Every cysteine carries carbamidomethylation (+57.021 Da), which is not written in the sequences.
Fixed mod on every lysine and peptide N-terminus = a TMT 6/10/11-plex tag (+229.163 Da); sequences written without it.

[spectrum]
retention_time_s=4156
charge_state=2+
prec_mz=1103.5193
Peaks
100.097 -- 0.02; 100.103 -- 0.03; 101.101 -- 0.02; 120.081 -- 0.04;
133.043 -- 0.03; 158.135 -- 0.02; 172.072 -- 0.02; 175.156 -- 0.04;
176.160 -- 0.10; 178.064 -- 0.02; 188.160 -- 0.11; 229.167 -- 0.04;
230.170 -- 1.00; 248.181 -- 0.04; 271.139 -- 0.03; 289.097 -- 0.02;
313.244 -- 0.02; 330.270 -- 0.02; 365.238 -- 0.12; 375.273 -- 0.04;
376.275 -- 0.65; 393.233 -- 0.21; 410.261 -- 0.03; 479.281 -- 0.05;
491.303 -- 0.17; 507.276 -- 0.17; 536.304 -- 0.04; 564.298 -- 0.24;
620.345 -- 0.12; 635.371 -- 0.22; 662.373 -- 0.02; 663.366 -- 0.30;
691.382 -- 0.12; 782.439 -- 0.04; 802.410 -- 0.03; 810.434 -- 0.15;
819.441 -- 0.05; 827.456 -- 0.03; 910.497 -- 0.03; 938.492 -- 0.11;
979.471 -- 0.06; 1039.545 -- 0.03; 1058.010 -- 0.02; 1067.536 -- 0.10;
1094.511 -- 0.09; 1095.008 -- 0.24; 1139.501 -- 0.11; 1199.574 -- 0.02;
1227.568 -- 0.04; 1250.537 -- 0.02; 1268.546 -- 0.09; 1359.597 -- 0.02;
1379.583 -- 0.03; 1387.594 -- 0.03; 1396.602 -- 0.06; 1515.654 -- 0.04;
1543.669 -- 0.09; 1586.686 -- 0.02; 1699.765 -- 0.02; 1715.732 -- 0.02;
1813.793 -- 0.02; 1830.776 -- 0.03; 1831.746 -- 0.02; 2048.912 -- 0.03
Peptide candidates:
* YNGVFQECCQAEDK (firm, 99%)
Mods: only the fixed ones; Monoisotopic mass: 2205.0236 Da; Precursor error: +0.2 ppm; Bonds covered: 13 of 13; Protein's organism: Bos taurus; Measured neutral mass: 2205.024 Da
Explained peaks:
mz,ion
230.170,intact tag
376.275,y1+
663.366,b4+
564.298,b3+
1095.008,parent-NH3++
635.371,a4+
393.233,b1+
507.276,b2+
491.303,y2+
810.434,b5+
691.382,y4+
365.238,a1+
620.345,y3+
938.492,b6+
1139.501,y7+
1067.536,b7+
1094.511,parent-H2O++
1543.669,y10+
1268.546,y8+
979.471,y6+
1396.602,y9+
819.441,y5+
479.281,a2+
782.439,a5+
536.304,a3+
120.081,imm F
1227.568,b8+
1515.654,b10+
910.497,a6+
1379.583,y9-NH3+
1387.594,b9+
1830.776,b13+
802.410,y5-NH3+
271.139,internal-NGV
133.043,imm C(cam)
1039.545,a7+
1586.686,b11+
1715.732,b12+
289.097,internal-CQ
1813.793,y13+
1699.765,y12+
172.072,internal-NG
1250.537,y8-H2O+
1359.597,a9+
1199.574,a8+

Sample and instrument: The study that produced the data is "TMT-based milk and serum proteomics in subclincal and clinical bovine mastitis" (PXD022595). Source species: Bos taurus. Digestion of the proteins employed trypsin. Analysis was carried out on Q Exactive.